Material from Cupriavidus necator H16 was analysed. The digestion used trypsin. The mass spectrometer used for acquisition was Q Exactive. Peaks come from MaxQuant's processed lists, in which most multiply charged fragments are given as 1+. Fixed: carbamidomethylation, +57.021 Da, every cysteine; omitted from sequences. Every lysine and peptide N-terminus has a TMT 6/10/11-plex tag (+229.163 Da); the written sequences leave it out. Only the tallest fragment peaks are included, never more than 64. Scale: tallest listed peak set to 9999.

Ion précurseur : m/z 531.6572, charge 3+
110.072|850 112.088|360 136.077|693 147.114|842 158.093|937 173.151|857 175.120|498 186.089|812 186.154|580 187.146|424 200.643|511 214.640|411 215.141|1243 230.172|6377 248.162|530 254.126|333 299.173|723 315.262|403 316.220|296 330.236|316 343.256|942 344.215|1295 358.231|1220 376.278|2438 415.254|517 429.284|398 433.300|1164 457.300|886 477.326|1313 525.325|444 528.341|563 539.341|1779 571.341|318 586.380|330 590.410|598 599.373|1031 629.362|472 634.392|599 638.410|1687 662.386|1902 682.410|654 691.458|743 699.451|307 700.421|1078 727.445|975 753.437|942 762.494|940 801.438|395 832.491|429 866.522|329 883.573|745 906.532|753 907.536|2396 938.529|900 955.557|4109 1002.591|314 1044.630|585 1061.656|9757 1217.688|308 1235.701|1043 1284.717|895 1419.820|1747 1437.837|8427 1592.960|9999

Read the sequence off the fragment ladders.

For the precursor at m/z 531.6572 in charge state 3+, the neutral mass is 1591.950 Da.

The y ions, taken from the C-terminus, build up from water plus a proton (19.018):
y1 376.278: +357.260 = K(+229.16)
y2 539.341: +163.063 = Y
y3 638.410: +99.069 = V
y4 753.437: +115.027 = D
y5 866.522: +113.085 = L/I
MH+ exceeds the last y ion by 726.44, corresponding to an unread stretch

b series, reading in from the N-terminus, initial value a proton (1.007):
b1 358.231: +357.224 = Q with the terminal +229.16
b2 457.300: +99.069 = V
b3 571.341: +114.041 = N
b4 727.445: +156.104 = R
b6 955.557: +228.112 = a gap that may be D + L/I, or E + V, or M + P (this step gives no order)
b8 1217.688: +262.131 = a gap that may be V + Y (this step gives no order)
Delta (MH+ - H2O - last b): 357.26 = K(+229.16)

Peptide matched to the spectrum: QVNRIDVYK, computed mass 1591.945 Da. The ladders do not distinguish L from I.

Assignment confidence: firm, 99%
Fragment assignments: 376.28 (y(1)) | 539.34 (y(2)) | 638.41 (y(3)) | 753.44 (y(4)) | 866.52 (y(5)) | 358.23 (b(1)) | 457.30 (b(2)) | 571.34 (b(3)) | 727.45 (b(4)) | 955.56 (b(6)) | 1217.69 (b(8)) | 938.53 (b(6)-NH3) | 330.24 (a(1)) | 699.45 (a(4)) | 1592.96 (precursor) | 112.09 (Imm-R-NH3) | 136.08 (Imm-Y) | 230.17 (whole tag)